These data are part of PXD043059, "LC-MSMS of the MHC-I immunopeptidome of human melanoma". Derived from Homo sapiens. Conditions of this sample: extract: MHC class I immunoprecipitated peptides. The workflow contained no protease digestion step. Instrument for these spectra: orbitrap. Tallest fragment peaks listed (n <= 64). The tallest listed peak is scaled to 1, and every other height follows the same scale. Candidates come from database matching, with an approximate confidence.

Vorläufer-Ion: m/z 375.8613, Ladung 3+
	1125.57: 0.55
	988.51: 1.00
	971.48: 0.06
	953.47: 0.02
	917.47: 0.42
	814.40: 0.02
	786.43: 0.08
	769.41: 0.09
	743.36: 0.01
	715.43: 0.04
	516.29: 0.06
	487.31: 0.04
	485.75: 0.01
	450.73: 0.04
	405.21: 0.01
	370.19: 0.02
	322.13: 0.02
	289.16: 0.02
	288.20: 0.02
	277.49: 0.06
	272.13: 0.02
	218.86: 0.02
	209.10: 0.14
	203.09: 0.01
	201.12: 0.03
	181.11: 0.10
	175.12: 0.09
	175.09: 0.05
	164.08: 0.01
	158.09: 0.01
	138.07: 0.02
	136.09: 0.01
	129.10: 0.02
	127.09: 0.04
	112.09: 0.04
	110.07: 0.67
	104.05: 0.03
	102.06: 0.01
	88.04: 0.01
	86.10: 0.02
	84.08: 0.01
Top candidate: HAMGGRGGINR
Reliability: secure
Mods: none
Monoisotopic mass: 1124.5621 Da
Intensity explained: 89%
Bond coverage: 6 of 10
Protein match: Nucleoprotein TPR (TPR, P12270)
Residues: 2349-2359
Species: Homo sapiens
Precursor neutral mass: 1124.562 Da
Marked peaks:
- 175.12: y1
- 289.16: y2
- 516.29: y5
- 786.43: y8
- 917.47: y9
- 988.51: y10
- 209.10: b2
- 158.09: y1-NH3
- 272.13: y2-NH3
- 769.41: y8-NH3
- 450.73: y9-NH3 2+
- 971.48: y10-NH3
- 322.13: b3-H2O
- 181.11: a2
- 370.19: precursor-NH3 3+
- 1125.57: precursor
- 175.09: internal-AM-CO
- 203.09: internal-AM
- 86.10: immonium L/I
- 104.05: immonium M
- 110.07: immonium H
- 112.09: immonium R-NH3